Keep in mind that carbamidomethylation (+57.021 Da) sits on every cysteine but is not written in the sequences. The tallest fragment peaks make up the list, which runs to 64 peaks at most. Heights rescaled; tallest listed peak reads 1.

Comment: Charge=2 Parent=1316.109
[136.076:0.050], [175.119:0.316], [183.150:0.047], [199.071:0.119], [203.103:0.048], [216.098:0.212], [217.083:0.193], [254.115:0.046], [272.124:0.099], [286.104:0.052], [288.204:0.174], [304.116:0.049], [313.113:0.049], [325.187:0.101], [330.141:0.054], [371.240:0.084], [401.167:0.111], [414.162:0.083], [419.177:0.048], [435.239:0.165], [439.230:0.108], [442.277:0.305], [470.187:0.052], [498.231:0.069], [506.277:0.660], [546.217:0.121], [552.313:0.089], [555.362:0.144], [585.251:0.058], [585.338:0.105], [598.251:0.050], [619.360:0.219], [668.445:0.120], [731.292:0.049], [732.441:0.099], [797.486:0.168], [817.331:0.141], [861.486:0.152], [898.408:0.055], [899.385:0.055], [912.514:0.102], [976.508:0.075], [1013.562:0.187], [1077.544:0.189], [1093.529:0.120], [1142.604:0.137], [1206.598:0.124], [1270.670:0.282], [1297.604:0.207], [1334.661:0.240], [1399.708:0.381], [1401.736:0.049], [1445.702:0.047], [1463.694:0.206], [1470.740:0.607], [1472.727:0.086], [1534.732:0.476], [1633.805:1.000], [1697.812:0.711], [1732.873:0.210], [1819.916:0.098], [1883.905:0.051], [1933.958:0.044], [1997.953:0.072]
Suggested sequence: TTSESQNSVYAEQETDELIAM(+15.99)LR
How sure: 99%
PTMs: oxidation on M21; Backbone bonds with an ion: 18 of 22; Measured neutral mass: 2630.203 Da; Order not shown by the fragments: S3-E4, S5-Q6, S8-V9
Matched peaks: 1633.805 = y(14)-CH4SO, 1697.812 = y(14), 506.277 = y(4), 1470.740 = y(13)-CH4SO, 1534.732 = y(13), 1399.708 = y(12)-CH4SO, 175.119 = y(1), 442.277 = y(4)-CH4SO, 1270.670 = y(11)-CH4SO, 1334.661 = y(11), 619.360 = y(5), 216.098 = int SQ, 1732.873 = y(15)-CH4SO, 1463.694 = y(12), 217.083 = int SE, 1077.544 = y(9), 1013.562 = y(9)-CH4SO, 288.204 = y(2), 797.486 = y(7)-CH4SO, 435.239 = y(3), 861.486 = y(7), 555.362 = y(5)-CH4SO, 817.331 = b(8)-H2O, 1142.604 = y(10)-CH4SO, 1206.598 = y(10), 668.445 = y(6)-CH4SO, 199.071 = int SE-H2O, 401.167 = b(4)-H2O, 912.514 = y(8)-CH4SO, 272.124 = b(3)-H2O, 732.441 = y(6), 1819.916 = y(16)-CH4SO, 371.240 = y(3)-CH4SO, 976.508 = y(8), 1997.953 = y(17), 330.141 = int SQN, 286.104 = int SES-H2O, 1883.905 = y(16), 136.076 = imm(Y), 304.116 = int SES, 731.292 = b(7)-NH3, 203.103 = b(2), 419.177 = b(4), 1445.702 = y(12)-H2O, 1933.958 = y(17)-CH4SO

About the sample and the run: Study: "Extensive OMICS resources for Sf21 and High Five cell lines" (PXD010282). Species in the dataset: Spodoptera frugiperda and Trichoplusia ni. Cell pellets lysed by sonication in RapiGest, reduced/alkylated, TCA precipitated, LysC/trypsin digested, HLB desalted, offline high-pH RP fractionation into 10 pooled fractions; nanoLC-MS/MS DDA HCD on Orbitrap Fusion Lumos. Digestion: trypsin. Peaks come from MaxQuant's processed lists, in which most multiply charged fragments are given as 1+.